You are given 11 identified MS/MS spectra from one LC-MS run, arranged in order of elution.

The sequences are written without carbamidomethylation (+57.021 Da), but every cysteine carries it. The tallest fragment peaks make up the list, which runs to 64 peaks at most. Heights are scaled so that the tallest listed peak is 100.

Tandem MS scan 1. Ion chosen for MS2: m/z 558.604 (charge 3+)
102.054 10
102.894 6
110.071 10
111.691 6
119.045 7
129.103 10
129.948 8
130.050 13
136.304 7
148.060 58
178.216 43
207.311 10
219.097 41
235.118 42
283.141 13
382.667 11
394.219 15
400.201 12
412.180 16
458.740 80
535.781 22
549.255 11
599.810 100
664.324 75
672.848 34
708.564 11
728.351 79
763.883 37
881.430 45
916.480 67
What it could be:
* RHLATHAEPGQEQAE	0.99
Modified residues: none; Molecular formula: C69H108N24O25
Explained peaks:
mz,ion
102.054,imm. E
110.071,imm. H
130.050,y1-H2O
148.060,y1
219.097,y2
283.141,int PGQ
394.219,b7++
412.180,int EPGQ
458.740,b8++
535.781,b10++
599.810,b11++
664.324,b12++
728.351,b13++
763.883,b14++
916.480,b8

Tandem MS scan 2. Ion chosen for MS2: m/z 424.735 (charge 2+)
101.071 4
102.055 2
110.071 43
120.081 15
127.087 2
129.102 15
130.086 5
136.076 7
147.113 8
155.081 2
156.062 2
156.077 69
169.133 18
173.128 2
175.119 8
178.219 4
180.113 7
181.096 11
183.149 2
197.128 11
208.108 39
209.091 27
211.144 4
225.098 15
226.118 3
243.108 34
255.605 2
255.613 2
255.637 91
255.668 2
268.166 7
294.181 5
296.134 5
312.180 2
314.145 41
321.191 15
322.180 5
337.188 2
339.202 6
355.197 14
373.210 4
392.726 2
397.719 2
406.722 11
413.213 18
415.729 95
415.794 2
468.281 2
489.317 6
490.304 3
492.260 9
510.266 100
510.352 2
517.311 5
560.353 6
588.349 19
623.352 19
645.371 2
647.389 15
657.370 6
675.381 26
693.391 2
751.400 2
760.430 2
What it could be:
* QPIPVASH	0.99
Modified residues: none; Molecular formula: C38H61N11O11
Explained peaks:
mz,ion
101.071,a1
110.071,imm. H
156.077,y1
169.133,int PV-CO
183.149,int PI-CO
197.128,int PV
208.108,b2-H2O
209.091,b2-NH3
211.144,int PI
225.098,y2-H2O
226.118,b2
243.108,y2
255.637,y5++
268.166,int PVA
296.134,y3-H2O
312.180,y6++
314.145,y3
321.191,b3-H2O
322.180,b3-NH3
339.202,b3
355.197,int PVAS
413.213,y4
415.729,p-H2O++
492.260,y5-H2O
510.266,y5
517.311,b5-H2O
588.349,b6-H2O
623.352,y6
675.381,b7-H2O
693.391,b7

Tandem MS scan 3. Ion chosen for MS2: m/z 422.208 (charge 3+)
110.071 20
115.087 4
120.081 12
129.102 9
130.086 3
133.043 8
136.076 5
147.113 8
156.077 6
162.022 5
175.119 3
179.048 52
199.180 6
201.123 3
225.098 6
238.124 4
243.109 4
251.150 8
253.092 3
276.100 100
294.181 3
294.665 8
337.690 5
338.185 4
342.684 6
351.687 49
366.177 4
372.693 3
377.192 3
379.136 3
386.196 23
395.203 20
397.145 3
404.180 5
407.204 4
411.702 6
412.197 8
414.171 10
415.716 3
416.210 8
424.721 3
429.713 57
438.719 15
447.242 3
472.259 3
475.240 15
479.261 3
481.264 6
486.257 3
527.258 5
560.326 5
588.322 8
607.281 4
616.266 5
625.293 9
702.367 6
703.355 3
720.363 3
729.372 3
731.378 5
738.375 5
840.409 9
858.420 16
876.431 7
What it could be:
* HSLHLNSSIPC	0.99
Modified residues: only the fixed ones; Molecular formula: C53H85N17O17S
Explained peaks:
mz,ion
110.071,imm. H
133.043,imm. C(cam)
179.048,y1
201.123,int SL
225.098,b2
238.124,b4++
251.150,int LH
276.100,y2
294.665,b5++
338.185,b3
342.684,b6-H2O++
351.687,b6++
386.196,b7-H2O++
395.203,b7++
429.713,b8-H2O++
438.719,b8++
447.242,a4
475.240,b4
486.257,b9-H2O++
560.326,a5
588.322,b5
702.367,b6
858.420,b8-H2O
876.431,b8

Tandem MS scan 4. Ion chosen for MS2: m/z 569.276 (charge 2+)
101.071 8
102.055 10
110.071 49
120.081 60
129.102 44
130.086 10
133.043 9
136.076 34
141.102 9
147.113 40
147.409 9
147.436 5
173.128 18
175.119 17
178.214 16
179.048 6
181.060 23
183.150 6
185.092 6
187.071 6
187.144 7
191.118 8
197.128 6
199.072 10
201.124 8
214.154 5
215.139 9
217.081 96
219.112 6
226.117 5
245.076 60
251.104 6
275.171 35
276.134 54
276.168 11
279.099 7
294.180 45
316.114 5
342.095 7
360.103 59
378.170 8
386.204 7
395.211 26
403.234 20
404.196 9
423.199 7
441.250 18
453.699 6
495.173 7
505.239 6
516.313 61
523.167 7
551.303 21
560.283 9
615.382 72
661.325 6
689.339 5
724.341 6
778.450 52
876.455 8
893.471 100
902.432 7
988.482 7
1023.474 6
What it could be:
* DEDYVLQGAK	0.99
Modified residues: none; Molecular formula: C49H76N12O19
Explained peaks:
mz,ion
101.071,imm. Q
102.055,imm. E
129.102,y1-H2O
130.086,y1-NH3
136.076,imm. Y
147.113,y1
201.124,y2-NH3
217.081,a2
245.076,b2
251.104,int DY-CO
275.171,y3
279.099,int DY
342.095,b3-H2O
360.103,b3
378.170,int DYV
386.204,y4-NH3
403.234,y4
495.173,a4
516.313,y5
523.167,b4
615.382,y6
778.450,y7
893.471,y8

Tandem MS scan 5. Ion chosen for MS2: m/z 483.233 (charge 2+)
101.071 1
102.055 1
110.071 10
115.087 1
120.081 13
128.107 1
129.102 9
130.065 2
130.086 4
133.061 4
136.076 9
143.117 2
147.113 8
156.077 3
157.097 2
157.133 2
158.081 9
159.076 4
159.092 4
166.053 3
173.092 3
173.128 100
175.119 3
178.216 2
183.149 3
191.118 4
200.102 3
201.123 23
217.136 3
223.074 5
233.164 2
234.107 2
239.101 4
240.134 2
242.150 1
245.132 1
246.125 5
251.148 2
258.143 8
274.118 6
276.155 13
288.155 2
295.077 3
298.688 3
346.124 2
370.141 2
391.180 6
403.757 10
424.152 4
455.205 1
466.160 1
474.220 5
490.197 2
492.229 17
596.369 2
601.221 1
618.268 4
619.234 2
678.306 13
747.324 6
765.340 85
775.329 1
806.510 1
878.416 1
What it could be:
* SLSWTDEK	0.99
Modified residues: none; Molecular formula: C42H64N10O16
Explained peaks:
mz,ion
102.055,imm. E
129.102,y1-H2O
130.086,y1-NH3
147.113,y1
159.092,imm. W
173.128,a2
201.123,b2
246.125,int SW-CO
258.143,y2-H2O
274.118,int SW
276.155,y2
288.155,b3
346.124,int TDE
391.180,y3
474.220,y4-H2O
490.197,int SWTD
492.229,y4
678.306,y5
747.324,y6-H2O
765.340,y6
878.416,y7

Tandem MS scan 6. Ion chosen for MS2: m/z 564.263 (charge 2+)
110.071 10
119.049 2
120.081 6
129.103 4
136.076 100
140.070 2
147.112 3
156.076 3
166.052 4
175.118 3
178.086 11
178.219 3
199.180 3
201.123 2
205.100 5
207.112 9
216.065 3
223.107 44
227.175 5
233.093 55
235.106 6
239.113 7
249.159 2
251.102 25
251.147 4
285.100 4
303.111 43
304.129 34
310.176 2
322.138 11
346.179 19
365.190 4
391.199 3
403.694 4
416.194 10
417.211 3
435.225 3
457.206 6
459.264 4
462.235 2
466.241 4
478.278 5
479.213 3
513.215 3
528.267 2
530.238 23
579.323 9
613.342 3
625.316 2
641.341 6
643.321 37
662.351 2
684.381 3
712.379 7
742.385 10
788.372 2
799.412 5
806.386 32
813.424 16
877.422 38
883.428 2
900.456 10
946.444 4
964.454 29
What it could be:
* YSAYLNIHM(ox)	0.99
Modified residues: oxidation on M9; Molecular formula: C51H74N12O15S
Explained peaks:
mz,ion
110.071,imm. H
136.076,imm. Y
166.052,y1
207.112,int AY-CO
223.107,a2
233.093,b2-H2O
235.106,int AY
239.113,y2-CH4SO
251.102,b2
251.147,int IH
285.100,y2-H2O
303.111,y2
304.129,b3-H2O
322.138,b3
365.190,int NIH
391.199,int YLN
403.694,y6++
416.194,y3
435.225,int SAYL
462.235,int AYLN
466.241,y4-CH4SO
478.278,int LNIH
513.215,y4-NH3
530.238,y4
579.323,y5-CH4SO
643.321,y5
742.385,y6-CH4SO
806.386,y6
813.424,y7-CH4SO
877.422,y7
900.456,y8-CH4SO
946.444,y8-H2O
964.454,y8

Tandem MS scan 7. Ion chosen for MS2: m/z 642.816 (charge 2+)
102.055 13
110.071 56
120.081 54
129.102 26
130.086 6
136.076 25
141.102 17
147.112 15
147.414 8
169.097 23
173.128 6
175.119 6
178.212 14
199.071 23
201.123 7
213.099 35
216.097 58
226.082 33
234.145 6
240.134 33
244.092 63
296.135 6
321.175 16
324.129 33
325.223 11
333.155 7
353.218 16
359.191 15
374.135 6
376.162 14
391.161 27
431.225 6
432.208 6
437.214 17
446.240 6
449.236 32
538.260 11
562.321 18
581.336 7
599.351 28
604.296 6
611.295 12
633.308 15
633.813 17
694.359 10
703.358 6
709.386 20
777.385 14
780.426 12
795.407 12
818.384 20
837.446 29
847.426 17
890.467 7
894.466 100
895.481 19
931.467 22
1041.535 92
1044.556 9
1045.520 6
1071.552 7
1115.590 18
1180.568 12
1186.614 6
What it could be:
* NEFGGAFIQSSK	0.99
Modified residues: none; Molecular formula: C57H85N15O19
Explained peaks:
mz,ion
102.055,imm. E
120.081,imm. F
129.102,y1-H2O
130.086,y1-NH3
147.112,y1
216.097,a2
226.082,b2-H2O
234.145,y2
244.092,b2
321.175,y3
333.155,int FGGA
374.135,b3-NH3
391.161,b3
431.225,y4-H2O
432.208,y4-NH3
449.236,y4
562.321,y5
633.813,p-H2O++
709.386,y6
780.426,y7
818.384,b8-H2O
837.446,y8
894.466,y9
895.481,y9 isotope
1041.535,y10

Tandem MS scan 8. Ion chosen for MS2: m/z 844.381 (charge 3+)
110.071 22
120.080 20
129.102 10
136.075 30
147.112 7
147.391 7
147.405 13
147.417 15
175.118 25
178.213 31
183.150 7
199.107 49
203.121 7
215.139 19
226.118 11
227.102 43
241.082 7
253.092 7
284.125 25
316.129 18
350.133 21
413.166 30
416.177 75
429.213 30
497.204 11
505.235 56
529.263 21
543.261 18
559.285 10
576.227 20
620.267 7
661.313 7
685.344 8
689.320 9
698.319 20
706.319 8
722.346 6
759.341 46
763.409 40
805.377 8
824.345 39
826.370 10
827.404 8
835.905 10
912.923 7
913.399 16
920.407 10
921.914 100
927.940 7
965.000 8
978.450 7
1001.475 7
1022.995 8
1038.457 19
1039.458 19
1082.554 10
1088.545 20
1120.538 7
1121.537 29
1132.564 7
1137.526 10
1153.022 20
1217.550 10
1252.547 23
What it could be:
* PEGEYIPLDHQDVDVGFDGGTDR	0.99
Modified residues: none; Molecular formula: C109H159N29O41
Explained peaks:
mz,ion
110.071,imm. H
120.080,imm. F
136.075,imm. Y
175.118,y1
199.107,a2
227.102,b2
253.092,int DH
284.125,b3
350.133,int GEY
413.166,b4
505.235,y5
576.227,b5
620.267,y6
661.313,a6
689.320,b6
706.319,int PLDHQD
759.341,y14++
824.345,y8
912.923,y17-H2O++
913.399,y17-NH3++
921.914,y17++
978.450,y18++
1038.457,y10
1039.458,y10 isotope
1137.526,y11
1153.022,y21++
1217.550,y22++
1252.547,y12

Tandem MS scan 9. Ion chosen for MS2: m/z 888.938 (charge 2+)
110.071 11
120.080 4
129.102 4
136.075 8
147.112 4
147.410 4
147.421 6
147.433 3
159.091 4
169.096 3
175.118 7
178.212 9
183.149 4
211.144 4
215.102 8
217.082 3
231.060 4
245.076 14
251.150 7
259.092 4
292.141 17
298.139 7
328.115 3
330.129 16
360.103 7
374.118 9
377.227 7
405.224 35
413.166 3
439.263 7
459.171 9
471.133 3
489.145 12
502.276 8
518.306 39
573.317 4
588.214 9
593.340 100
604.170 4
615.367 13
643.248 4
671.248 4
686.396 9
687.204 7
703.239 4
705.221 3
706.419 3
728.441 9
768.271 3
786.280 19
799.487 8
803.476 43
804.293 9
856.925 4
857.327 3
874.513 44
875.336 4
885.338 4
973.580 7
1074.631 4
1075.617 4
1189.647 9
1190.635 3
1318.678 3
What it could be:
* VDDEEDTVAPLPGHLLG	0.99
Modified residues: none; Molecular formula: C77H121N19O29
Explained peaks:
mz,ion
110.071,imm. H
169.096,int AP
183.149,int PL-CO
211.144,int PL
215.102,b2
217.082,int DT
231.060,int DD
245.076,int DE
251.150,int HL
259.092,int EE
292.141,int PGH
330.129,b3
360.103,int DDE
374.118,int DEE
405.224,int LPGH
439.263,y4
459.171,b4
489.145,int DDEE
502.276,int PLPGH
518.306,int PGHLL
588.214,b5
593.340,y6
615.367,int PLPGHL
703.239,b6
706.419,y7
786.280,b7-H2O
803.476,y8
804.293,b7
874.513,y9
885.338,b8-H2O
973.580,y10
1074.631,y11
1075.617,y11 isotope
1189.647,y12
1190.635,y12 isotope

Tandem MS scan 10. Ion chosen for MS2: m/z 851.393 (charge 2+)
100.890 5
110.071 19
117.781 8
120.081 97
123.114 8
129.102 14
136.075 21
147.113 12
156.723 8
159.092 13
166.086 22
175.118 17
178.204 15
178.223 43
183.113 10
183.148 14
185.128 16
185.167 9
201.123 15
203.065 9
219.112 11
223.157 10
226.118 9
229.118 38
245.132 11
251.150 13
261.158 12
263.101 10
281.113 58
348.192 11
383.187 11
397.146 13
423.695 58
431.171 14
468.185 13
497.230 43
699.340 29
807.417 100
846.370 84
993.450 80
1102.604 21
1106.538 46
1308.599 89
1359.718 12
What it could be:
* HISTPYM(ox)FLSDIDF	0.99
Modified residues: oxidation on M7; Molecular formula: C79H112N16O24S
Explained peaks:
mz,ion
110.071,imm. H
120.081,imm. F
136.075,imm. Y
166.086,y1
183.113,int IS-H2O
201.123,int IS
203.065,int SD
223.157,a2
229.118,int DI
251.150,b2
261.158,int FL
263.101,y2-H2O
281.113,y2
348.192,int FLS
423.695,b7++
431.171,int SDID
497.230,b8++
699.340,b6
846.370,b7
993.450,b8
1106.538,b9
1308.599,b11

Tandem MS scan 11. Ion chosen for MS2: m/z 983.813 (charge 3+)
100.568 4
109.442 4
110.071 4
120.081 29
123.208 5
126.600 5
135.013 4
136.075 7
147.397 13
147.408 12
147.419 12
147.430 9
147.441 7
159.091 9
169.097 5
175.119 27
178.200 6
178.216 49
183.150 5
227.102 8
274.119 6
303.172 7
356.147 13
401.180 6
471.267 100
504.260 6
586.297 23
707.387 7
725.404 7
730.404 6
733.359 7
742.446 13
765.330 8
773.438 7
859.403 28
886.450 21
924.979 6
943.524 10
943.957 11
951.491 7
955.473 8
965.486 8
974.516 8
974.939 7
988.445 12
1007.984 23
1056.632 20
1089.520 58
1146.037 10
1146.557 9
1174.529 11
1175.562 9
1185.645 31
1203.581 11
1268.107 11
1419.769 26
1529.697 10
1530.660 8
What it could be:
* GLLAFRDVALEFSPEEWECLDPAQR with an M+1 precursor	0.99
Modified residues: only the fixed ones; Molecular formula: C132H198N34O41S
Explained peaks:
mz,ion
120.081,imm. F
159.091,imm. W
169.097,int PA
175.119,y1
227.102,int PE
274.119,int CL
303.172,y2
356.147,int PEE
471.267,y4
586.297,y5
765.330,y12++
773.438,b7
859.403,y7
943.524,b9
988.445,y8
1056.632,b10
1146.037,y19++
1146.557,y19++ isotope
1174.529,y9
1185.645,b11
1419.769,b13
1529.697,y12

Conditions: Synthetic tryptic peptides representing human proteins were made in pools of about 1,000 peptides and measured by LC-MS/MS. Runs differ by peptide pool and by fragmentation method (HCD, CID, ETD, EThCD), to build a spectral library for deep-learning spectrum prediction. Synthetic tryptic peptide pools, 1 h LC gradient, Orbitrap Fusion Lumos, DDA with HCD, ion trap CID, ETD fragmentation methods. The sample: run type: standard; material: synthetic tryptic peptide pool. Fragmentation mode: HCD. Material: synthetic peptides.